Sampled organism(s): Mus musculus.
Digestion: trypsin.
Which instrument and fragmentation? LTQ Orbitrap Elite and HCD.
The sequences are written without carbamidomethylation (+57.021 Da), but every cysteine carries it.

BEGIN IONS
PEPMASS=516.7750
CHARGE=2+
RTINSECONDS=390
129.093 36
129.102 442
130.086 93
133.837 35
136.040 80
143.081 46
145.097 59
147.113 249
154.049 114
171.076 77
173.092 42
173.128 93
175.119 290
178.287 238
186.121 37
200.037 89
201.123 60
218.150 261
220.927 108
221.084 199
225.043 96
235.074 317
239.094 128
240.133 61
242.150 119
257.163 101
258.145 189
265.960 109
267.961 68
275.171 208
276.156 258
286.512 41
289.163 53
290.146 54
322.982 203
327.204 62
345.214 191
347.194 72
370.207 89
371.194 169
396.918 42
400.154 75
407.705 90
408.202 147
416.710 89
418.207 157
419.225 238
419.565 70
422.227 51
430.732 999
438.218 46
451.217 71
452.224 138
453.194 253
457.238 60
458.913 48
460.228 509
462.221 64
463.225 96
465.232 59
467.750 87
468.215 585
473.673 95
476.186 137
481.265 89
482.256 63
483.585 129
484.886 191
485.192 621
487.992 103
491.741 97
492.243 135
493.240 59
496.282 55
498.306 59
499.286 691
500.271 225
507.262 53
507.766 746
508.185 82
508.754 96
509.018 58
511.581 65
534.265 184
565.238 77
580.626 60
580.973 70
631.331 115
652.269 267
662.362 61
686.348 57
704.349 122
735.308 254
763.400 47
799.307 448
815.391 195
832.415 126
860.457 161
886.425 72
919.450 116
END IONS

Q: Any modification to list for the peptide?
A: No, none.

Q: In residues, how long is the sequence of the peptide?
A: It contains 11 residues.

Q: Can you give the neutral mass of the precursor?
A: Subtract 1.00728 from the m/z and multiply the result by 2: 1031.535 Da.

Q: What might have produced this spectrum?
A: ATPTKASGSGR (99%)

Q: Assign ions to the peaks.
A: 145.097 a2 | 173.092 b2 | 175.119 y1 | 242.150 a3 | 327.204 PTK internal | 371.194 b4 | 430.732 y9 2+ | 463.225 y5 | 482.256 b5-NH3 | 499.286 b5 | 507.766 precursor-H2O 2+ | 534.265 y6 | 662.362 y7 | 763.400 y8 | 860.457 y9

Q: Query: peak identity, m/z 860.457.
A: The peak at m/z 860.457 is the ion y9, which here means the last 9 residues (PTKASGSGR), charge 1+.